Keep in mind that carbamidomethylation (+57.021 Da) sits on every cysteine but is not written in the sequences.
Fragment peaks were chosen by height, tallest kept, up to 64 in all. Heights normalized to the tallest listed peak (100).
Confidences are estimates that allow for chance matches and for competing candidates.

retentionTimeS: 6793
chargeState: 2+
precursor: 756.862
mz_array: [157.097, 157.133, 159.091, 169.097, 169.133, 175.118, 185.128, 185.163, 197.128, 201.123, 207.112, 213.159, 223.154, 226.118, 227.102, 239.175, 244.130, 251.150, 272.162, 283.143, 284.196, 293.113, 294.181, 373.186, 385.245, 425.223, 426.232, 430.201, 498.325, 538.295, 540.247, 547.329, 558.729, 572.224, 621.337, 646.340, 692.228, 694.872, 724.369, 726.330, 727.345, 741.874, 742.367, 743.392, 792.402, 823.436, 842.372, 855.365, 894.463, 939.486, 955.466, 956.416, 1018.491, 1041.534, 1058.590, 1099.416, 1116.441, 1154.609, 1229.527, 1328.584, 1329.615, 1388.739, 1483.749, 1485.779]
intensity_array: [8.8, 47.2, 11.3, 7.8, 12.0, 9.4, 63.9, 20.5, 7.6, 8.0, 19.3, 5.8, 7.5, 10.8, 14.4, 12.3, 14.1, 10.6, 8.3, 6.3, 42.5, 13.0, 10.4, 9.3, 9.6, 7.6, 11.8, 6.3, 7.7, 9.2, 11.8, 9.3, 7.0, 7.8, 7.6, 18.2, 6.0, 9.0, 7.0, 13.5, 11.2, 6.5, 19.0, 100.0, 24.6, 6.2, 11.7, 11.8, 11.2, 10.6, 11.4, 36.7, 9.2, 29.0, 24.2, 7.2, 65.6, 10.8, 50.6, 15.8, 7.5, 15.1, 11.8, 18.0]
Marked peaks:
y2 +FK: 294.181
y3 +M: 425.223
y4 +D: 540.247
y5 +W: 726.330
y6 +E: 855.365
y7 +T: 956.416
y8 +C: 1116.441
y8^2: 558.729
y9 +I: 1229.527
y10 +V: 1328.584
b2 +AL: 185.128
b3 +V: 284.196
y8-17: 1099.416
b8-18: 955.466
a2: 157.133
immonium W: 159.091
Interpretation: ALVICTEWDMFK
Reliability: 99%
Other contenders: none
Modified residues: only the fixed ones
Monoisotopic mass: 1511.7153 Da
Matched intensity: 39%
Backbone bonds with an ion: 9 of 11
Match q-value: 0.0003
Species: Cricetulus griseus
Specificity: one end was not made by the enzyme
Residues the ladder does not order: A1-L2, F11-K12

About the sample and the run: Origin (species): Cricetulus griseus. Recorded for this sample: strain: CHO-K1 (monoclonal antibody producing); material: cells; medium: SFM-II; treatment: temperature shift to 31 °C. Digestion protease: trypsin. The mass spectrometer used was Orbitrap Eclipse, with HCD as the fragmentation method.